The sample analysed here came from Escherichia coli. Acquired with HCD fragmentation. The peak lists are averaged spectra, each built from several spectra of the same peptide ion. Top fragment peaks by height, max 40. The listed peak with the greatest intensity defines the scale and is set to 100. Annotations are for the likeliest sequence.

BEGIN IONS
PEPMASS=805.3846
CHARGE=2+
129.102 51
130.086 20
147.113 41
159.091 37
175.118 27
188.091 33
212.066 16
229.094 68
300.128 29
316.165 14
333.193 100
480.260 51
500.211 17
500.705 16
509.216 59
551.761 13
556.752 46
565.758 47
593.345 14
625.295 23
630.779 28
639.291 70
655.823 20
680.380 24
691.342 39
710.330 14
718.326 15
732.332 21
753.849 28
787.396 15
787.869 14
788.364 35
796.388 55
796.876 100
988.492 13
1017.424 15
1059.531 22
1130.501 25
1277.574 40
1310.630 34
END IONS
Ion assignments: 147.113 = y(1)+ +K, 333.193 = y(2)+ +W, 480.260 = y(3)+ +F, 593.345 = y(4)+ +L, 680.380 = y(5)+ +S, 988.492 = y(7)+ +NH[Carbamidomethyl], 1059.531 = y(8)+ +A, 1310.630 = y(11)+ +GGH, 655.823 = y(11)++, 691.342 = y(12)++ +A, 229.094 = b(2)+ +NN, 300.128 = b(3)+ +A, 1017.424 = b(10)+, 509.216 = b(10)++, 1130.501 = b(11)+ +L, 565.758 = b(11)++, 1277.574 = b(12)+ +F, 639.291 = b(12)++, 732.332 = b(13)++ +W, 129.102 = y(1)-H2O+, 130.086 = y(1)-NH3+, 316.165 = y(2)-NH3+, 212.066 = b(2)-NH3+, 500.211 = b(10)-H2O++, 500.705 = b(10)-NH3++, 556.752 = b(11)-H2O++, 630.779 = b(12)-NH3++, 796.388 = parent-H2O++, 796.876 = parent-NH3++, 159.091 = W immonium
Candidate peptides:
1. NNAGGHANH[Carbamidomethyl]SLFWK: 0.99
Modifications: carbamidomethylation on H9 | Chemical formula: C71H100N24O20 | Calculated mass: 1608.7546 Da | Explained intensity: 84% | Bonds covered: 9 of 13